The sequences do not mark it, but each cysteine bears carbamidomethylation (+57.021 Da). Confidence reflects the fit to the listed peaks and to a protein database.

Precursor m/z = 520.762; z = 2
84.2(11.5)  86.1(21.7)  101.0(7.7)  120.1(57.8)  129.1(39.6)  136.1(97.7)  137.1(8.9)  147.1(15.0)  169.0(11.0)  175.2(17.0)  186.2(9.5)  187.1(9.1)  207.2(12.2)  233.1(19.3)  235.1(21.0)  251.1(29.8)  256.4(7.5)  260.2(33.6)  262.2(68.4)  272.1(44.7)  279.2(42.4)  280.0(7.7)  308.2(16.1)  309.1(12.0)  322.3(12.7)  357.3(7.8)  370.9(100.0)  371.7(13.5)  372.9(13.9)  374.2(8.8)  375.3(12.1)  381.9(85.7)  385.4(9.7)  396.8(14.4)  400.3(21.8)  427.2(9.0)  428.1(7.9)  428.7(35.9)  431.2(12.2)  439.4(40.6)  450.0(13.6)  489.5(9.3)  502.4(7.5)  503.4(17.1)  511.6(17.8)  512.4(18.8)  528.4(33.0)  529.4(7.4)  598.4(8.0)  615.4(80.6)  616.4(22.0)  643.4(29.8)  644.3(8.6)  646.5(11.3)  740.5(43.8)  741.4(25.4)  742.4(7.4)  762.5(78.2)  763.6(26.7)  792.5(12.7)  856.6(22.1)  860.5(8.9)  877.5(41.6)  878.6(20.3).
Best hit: YDFSQKPR
Certainty: 99%
PTMs: none
Monoisotopic mass: 1039.5087 Da
Intensity explained: 43%
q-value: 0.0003
Observed mass: 1039.509 Da
Residues whose order the peaks leave open: none
Marked peaks:
- y1, 175.2
- y2, 272.1
- y3, 400.3
- y4, 528.4
- y5, 615.4
- y5 2+, 308.2
- y6, 762.5
- y6 2+, 381.9
- y7, 877.5
- y7 2+, 439.4
- b2, 279.2
- b6 2+, 385.4
- y5-NH3, 598.4
- y7-NH3, 860.5
- a2, 251.1
- imm. F, 120.1
- y4 13C, 529.4
- y5 13C, 616.4
- y6 13C, 763.6
- y7 13C, 878.6

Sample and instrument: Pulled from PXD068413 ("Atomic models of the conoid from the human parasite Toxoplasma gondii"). The analysed material came from Toxoplasma gondii. The peptides result from digestion with trypsin. Data acquired on Orbitrap Eclipse. Low-resolution MS/MS; allow 0.5 m/z on fragment masses.